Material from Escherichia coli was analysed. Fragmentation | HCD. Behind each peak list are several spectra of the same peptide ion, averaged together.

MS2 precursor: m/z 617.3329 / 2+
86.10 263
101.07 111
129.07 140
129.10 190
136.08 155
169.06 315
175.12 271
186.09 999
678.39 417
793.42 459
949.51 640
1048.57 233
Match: GQVGVDYLINR (firm, 99%)
Modified residues: none
Chemical formula: C54H88N16O17
Explained intensity: 92%
Peaks accounted for:
y1	175.12
y5	678.39
y6	793.42
y8	949.51
y9	1048.57
b2	186.09
b2-NH3	169.06
imm. L/I	86.10
imm. Q	101.07
imm. Y	136.08